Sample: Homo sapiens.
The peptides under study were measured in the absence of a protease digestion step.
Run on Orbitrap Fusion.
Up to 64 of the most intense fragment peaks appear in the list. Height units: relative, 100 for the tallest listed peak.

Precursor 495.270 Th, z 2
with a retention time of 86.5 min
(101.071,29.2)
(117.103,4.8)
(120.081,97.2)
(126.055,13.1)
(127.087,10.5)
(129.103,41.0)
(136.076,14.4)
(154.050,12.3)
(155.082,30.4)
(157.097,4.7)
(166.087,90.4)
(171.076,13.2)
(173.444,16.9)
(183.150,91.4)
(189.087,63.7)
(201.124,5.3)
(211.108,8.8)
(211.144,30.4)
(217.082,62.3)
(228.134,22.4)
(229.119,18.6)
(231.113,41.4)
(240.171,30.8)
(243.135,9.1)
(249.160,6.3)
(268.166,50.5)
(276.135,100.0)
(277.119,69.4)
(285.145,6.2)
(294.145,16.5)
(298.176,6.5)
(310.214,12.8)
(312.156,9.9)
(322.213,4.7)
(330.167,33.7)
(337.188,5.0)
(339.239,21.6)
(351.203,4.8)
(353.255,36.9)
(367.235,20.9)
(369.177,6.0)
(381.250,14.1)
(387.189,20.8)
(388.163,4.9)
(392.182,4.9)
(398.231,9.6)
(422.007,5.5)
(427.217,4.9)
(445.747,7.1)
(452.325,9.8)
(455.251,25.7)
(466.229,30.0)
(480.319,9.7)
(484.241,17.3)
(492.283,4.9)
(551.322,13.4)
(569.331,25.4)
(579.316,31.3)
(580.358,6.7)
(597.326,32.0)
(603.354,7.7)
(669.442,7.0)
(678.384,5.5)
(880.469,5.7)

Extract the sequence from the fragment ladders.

The neutral mass calculated from the precursor m/z 495.270 and charge 2+ is 988.525 Da.

y ladder as read from the C-terminus, with water plus a proton (19.018) as the base:
y1 166.087: +147.069 = F
y2 294.145: +128.058 = Q
y? 603.354: +309.209 = a gap that this step does not resolve
From the final y ion to the whole peptide (MH+): 386.18 = a gap that this step does not resolve

b ladder (N-terminus first), start = proton (1.007):
b2 217.082: +216.075 = possibly C + L/I, or D + T, or E + S
b3 330.167: +113.085 = L/I
b4 387.189: +57.022 = G
b5 484.241: +97.052 = P
b6 597.326: +113.085 = L/I
From the final b ion to the full peptide (MH+, water subtracted): 374.20 = a gap that this step does not resolve

The complement of y 294.145 lies 99.07 from b 597.326: V

What the steps support is <gap 216.075>LGPLVQF; they leave the rest open. I and L are not distinguished.

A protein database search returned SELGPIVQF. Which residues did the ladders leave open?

- SE: calculated 216.075, observed 216.075
Its calculated mass is 988.523 Da, and the precursor gives 988.525.

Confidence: 99%
Peak annotations:
- Q immonium, 101.071
- F immonium, 120.081
- int(GP-CO), 127.087
- int(GP), 155.082
- y1, 166.087
- int(PI-CO), 183.150
- a2, 189.087
- int(PI), 211.144
- b2, 217.082
- int(VQ), 228.134
- int(EL), 243.135
- int(LGP), 268.166
- y2-H2O, 276.135
- y2-NH3, 277.119
- y2, 294.145
- int(PIV), 310.214
- b3-H2O, 312.156
- b3, 330.167
- int(GPIV), 367.235
- b4-H2O, 369.177
- int(LGPI), 381.250
- b4, 387.189
- b5-H2O, 466.229
- b5, 484.241
- a6, 569.331
- b6-H2O, 579.316
- b6, 597.326
- y5, 603.354
- b7-H2O, 678.384